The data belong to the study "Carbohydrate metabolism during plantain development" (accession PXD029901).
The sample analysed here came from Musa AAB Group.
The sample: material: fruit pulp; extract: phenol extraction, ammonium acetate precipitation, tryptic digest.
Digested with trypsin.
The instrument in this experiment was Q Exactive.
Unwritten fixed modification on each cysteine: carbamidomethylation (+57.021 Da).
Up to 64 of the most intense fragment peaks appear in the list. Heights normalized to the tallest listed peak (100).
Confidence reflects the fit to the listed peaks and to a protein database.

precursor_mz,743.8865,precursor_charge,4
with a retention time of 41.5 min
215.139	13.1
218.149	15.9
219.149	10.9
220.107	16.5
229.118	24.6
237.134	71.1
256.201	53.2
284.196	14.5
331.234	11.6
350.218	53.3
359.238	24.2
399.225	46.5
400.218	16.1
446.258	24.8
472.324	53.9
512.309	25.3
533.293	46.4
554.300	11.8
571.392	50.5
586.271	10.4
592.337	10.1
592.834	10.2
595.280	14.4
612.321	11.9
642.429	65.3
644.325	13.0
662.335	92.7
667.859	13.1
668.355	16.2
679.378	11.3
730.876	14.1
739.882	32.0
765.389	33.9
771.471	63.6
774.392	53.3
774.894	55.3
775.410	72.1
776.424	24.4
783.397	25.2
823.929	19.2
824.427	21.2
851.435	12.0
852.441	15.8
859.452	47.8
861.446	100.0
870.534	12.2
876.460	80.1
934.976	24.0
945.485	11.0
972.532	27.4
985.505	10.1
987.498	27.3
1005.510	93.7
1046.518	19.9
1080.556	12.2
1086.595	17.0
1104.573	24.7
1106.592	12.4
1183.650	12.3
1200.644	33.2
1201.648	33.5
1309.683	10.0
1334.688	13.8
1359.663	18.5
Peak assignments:
mz,ion
218.149,y2
331.234,y3
446.258,y4
533.293,y5
662.335,y6
775.410,y7
876.460,y8
1005.510,y9
1104.573,y10
765.389,y22^3+
237.134,b2
350.218,b3
679.378,b6
1106.592,b10
1334.688,b12
667.859,b12^2+
739.882,b14^2+
783.397,b15^2+
861.446,b17^2+
934.976,b18^2+
644.325,y6-H2O
859.452,y8-NH3
987.498,y9-H2O
730.876,b14-H2O^2+
774.392,b15-H2O^2+
774.894,b15-NH3^2+
823.929,b16-H2O^2+
824.427,b16-NH3^2+
852.441,b17-H2O^2+
215.139,internal-LT
229.118,internal-LD
668.355,b12^2+ 13C
Sequence: VHILTDGRDVLDGSSVGFVETLESDLAK 99%
Calculated monoisotopic mass: 2971.5138 Da | Share of listed intensity explained: 61% | Bonds covered: 17 of 27 | Protein: phosphoglycerate mutase (2,3-diphosphoglycerate-independent) (GSMUA_331550.1, A0A804L1K0) | Position in protein: 163-190 | Neutral mass: 2971.517 Da | Stretches of unproven order: V1-H2, L4-D6, G7-V10, L11-D12, G13-S14, V16-G17, A27-K28
Further peaks fit a co-eluting peptide: VAPTYHLYTPSEVEAVIARL/3 at m/z 743.74, with y3 359.238, y4 472.324, y5 571.392, y6 642.429, y7 771.471, y8 870.534, b8 945.485, b12 1359.663